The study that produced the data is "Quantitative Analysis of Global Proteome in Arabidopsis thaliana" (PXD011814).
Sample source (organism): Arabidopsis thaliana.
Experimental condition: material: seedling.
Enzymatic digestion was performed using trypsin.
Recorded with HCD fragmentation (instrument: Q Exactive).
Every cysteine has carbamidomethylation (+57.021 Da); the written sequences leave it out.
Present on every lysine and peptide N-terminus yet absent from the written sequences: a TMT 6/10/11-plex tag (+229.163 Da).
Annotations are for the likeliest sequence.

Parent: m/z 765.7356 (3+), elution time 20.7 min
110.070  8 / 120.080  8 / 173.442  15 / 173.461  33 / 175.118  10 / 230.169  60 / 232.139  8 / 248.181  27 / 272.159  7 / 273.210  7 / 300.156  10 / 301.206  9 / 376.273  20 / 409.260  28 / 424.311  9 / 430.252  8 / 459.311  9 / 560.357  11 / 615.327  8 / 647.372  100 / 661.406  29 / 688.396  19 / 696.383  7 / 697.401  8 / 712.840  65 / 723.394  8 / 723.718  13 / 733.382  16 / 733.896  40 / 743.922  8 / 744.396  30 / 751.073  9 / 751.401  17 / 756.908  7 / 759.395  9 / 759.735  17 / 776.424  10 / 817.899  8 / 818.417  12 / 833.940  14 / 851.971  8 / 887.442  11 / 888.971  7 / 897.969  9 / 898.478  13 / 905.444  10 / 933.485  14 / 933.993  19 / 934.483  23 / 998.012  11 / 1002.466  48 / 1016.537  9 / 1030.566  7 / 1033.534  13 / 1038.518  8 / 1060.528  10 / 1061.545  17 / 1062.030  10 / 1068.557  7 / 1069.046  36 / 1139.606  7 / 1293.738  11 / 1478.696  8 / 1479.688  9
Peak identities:
- y1, 376.273
- y4, 661.406
- y5^2+, 409.260
- y9, 1293.738
- y9^2+, 647.372
- y11^2+, 733.382
- y15^2+, 933.485
- y16^2+, 998.012
- b1, 301.206
- b2, 430.252
- b4, 615.327
- b7, 887.442
- b8, 1002.466
- b12, 1478.696
- b13^2+, 817.899
- y2-H2O, 459.311
- y10-NH3^2+, 696.383
- a1, 273.210
- p-H2O^3+, 759.735
- immonium F, 120.080
- cleaved tag, 230.169
- y15^2+ iso1, 933.993
- b12 iso1, 1479.688
Assignment: AEGQNTGN[+0.9840]FLTDRPSTK, 95%
PTMs: deamidation on N8
Mass error: -2.6 ppm
Explained intensity: 44%
Cleavages seen: 9 of 16
Residues whose order the peaks leave open: G3-Q4, N5-T6, F9-D12, P14-T16